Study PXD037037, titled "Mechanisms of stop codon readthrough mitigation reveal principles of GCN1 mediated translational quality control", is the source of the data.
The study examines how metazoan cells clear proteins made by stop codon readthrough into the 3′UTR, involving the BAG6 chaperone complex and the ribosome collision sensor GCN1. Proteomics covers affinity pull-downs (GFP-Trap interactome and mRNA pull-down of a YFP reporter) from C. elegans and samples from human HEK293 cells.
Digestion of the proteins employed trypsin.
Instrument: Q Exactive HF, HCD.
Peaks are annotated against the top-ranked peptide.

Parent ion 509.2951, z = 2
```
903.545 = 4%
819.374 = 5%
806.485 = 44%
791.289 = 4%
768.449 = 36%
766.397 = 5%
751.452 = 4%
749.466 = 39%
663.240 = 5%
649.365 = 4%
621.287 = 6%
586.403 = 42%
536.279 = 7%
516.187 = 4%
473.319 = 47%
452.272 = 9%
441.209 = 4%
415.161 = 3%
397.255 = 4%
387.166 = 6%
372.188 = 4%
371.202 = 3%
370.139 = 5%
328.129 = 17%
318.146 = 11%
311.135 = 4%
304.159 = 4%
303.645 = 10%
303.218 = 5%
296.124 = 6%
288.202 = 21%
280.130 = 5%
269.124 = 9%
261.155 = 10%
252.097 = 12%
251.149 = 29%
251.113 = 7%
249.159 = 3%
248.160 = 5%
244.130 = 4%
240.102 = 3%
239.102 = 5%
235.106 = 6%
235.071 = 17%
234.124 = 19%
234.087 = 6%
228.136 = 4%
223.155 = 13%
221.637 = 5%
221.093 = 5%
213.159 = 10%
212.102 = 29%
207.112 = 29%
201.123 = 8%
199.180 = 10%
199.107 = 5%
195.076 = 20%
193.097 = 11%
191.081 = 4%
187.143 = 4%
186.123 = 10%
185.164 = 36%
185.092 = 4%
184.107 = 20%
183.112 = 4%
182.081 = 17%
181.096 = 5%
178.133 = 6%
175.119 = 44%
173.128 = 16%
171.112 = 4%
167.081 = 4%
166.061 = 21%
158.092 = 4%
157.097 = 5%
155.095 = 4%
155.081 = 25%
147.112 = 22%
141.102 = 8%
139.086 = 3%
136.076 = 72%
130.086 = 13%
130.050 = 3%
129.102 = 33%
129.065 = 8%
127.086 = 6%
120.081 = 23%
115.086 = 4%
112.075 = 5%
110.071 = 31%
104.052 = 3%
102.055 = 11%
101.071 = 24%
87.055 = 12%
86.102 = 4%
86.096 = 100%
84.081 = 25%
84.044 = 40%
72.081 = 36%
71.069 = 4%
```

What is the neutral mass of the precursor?
The m/z less the proton mass (1.00728), all multiplied by 2, is 1016.576 Da.

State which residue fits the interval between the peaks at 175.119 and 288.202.
Measured gap 113.083 versus residue mass 113.084: a match to leucine or isoleucine (L/I).

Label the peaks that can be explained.
mz,ion
175.119,y(1)
288.202,y(2)
473.319,y(3)
586.403,y(4)
749.466,y(5)
806.485,y(6)
903.545,y(7)
452.272,y(7)^2+
212.102,b(2)
269.124,b(3)
158.092,y(1)-17
195.076,b(2)-17
251.113,b(3)-18
252.097,b(3)-17
415.161,b(4)-17
87.055,a(1)
184.107,a(2)
318.146,int. PGY
86.096,immonium L/I
136.076,immonium Y

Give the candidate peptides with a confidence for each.
#1 NPGYIK[Carbamidomethyl]LR, probability 90%

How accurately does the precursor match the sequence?
The error is -1.0 ppm, given a calculated m/z of 509.2956.